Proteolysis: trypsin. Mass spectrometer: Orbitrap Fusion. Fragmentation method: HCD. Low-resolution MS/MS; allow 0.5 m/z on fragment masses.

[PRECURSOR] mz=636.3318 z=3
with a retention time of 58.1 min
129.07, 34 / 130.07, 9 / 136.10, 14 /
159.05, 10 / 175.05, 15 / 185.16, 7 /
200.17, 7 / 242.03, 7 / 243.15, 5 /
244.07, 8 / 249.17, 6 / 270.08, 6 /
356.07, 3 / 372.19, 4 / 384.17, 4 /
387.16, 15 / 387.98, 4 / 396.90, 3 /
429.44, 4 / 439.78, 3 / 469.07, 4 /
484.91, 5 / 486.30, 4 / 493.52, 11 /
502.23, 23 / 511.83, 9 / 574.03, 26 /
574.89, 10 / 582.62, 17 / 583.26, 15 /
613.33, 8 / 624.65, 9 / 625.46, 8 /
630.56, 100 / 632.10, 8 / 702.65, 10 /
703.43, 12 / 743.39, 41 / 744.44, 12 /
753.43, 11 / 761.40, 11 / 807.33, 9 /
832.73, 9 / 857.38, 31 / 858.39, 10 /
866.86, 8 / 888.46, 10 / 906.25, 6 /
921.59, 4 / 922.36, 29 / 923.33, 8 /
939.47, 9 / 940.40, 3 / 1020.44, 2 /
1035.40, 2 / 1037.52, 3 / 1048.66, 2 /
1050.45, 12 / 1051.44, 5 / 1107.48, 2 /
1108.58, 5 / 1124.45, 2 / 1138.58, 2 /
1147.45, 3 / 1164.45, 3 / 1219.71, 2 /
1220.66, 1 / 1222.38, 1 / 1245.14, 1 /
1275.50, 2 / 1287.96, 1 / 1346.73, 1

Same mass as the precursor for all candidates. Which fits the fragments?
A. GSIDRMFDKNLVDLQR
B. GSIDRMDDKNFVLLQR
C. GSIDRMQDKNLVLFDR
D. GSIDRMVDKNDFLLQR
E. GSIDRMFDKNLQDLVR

Selected: E, GSIDRMFDKNLQDLVR. b and y ions matched: 14 for A, 4 for B, 3 for C, 5 for D and 17 for E.

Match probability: 0.99
Peak annotations: 175.05 [y1] | 372.19 [y6++] | 387.16 [y3] | 387.98 [y3 13C] | 429.44 [y7++] | 493.52 [y8++] | 502.23 [y4] | 583.26 [b10++] | 613.33 [y5-NH3] | 624.65 [y10++] | 630.56 [precursor-H2O+++] | 703.43 [b12++] | 743.39 [y6] | 744.44 [y6 13C] | 807.33 [b7] | 857.38 [y7] | 858.39 [y7 13C] | 866.86 [b15++] | 922.36 [b8] | 923.33 [b8 13C] | 1050.45 [b9] | 1051.44 [b9 13C] | 1147.45 [b10-NH3] | 1164.45 [b10]